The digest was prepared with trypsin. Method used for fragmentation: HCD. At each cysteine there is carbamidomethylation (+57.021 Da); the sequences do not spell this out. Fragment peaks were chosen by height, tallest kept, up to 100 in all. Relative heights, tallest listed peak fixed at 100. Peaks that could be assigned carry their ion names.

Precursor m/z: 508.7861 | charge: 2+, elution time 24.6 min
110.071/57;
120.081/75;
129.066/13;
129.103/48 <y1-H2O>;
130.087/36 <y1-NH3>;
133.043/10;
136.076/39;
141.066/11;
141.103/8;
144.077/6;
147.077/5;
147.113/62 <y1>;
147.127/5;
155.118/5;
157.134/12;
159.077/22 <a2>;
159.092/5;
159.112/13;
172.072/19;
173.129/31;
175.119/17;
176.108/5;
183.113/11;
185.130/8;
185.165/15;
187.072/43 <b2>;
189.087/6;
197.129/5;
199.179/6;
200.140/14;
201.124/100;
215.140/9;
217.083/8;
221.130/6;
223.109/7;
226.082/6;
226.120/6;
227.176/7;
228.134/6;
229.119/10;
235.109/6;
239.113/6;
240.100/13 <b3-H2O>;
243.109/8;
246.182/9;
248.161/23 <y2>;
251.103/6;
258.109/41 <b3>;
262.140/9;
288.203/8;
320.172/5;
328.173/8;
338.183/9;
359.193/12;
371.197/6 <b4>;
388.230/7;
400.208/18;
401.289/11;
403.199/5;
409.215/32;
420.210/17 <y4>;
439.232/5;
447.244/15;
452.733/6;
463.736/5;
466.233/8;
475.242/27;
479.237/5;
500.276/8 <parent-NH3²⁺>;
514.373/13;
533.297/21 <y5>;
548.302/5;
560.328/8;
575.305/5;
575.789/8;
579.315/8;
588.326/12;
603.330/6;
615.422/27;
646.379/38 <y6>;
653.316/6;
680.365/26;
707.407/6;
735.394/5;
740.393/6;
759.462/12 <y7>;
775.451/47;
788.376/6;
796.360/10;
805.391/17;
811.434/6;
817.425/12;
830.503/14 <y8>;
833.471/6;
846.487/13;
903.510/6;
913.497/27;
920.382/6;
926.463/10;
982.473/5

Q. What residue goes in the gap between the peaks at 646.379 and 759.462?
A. The two peaks differ by 113.083; this matches leucine or isoleucine (L/I), residue mass 113.084.

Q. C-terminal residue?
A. Residue: lysine (K).

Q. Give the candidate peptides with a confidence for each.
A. {"GEAIILGDTK": "99%"}
Looks chimeric with: NGACTIILR (2+), giving b2 = 172.07, y1 = 175.12, b3 = 243.11, y2 = 288.20, y3 = 401.29, y4 = 514.37, y5 = 615.42, y6 = 775.45, y7 = 846.49, y8 = 903.51